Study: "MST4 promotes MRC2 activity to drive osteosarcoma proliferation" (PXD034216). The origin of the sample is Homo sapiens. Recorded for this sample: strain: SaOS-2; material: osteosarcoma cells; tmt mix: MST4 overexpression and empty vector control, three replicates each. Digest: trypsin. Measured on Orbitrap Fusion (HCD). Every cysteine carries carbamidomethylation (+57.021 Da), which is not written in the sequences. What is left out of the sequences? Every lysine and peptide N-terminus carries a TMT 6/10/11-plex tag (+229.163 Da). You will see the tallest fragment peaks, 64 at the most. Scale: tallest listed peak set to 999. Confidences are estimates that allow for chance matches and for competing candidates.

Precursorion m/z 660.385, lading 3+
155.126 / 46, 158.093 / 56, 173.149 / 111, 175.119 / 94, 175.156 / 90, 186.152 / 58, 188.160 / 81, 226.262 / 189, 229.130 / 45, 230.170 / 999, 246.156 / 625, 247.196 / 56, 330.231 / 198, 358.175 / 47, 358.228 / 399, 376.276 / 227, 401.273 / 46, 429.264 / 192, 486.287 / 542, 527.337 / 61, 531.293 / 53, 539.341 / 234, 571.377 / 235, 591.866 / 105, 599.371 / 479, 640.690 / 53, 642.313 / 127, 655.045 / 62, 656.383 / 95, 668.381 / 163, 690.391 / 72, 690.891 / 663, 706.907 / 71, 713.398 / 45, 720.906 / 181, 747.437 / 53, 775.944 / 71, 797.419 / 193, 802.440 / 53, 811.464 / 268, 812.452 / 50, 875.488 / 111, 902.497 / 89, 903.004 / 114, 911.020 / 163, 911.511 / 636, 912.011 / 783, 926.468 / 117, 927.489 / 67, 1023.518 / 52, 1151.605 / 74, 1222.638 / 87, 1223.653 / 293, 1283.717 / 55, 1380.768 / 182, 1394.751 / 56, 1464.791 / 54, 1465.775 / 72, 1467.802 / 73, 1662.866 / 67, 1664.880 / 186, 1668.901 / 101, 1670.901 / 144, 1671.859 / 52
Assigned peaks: 376.276 (y1 +K) | 539.341 (y2 +Y) | 668.381 (y3 +E) | 797.419 (y4 +E) | 926.468 (y5 +E) | 1283.717 (y6 +K) | 1380.768 (y7 +P) | 690.891 (y7++) | 747.437 (y8++ +I) | 775.944 (y9++ +G) | 811.464 (y10++ +A) | 358.228 (b1 +Q) | 429.264 (b2 +A) | 486.287 (b3 +G) | 599.371 (b4 +I) | 527.337 (b6++ +PK) | 591.866 (b7++ +E) | 656.383 (b8++ +E) | 720.906 (b9++ +E) | 802.440 (b10++ +Y) | 330.231 (a1) | 401.273 (a2) | 571.377 (a4) | 713.398 (internal PKEE) | 230.170 (tag ion)
Candidates, best first:
- QAGIPKEEEYK (prob. 0.99)
Formula: C81[13C]12H150N17[15N]3O26; Explained intensity: 53%; Protein: Trafficking protein particle complex subunit 1 (TRAPPC1, Q9Y5R8); Residues: 26-36; Neutral mass: 1978.133 Da; Order not shown by the fragments: none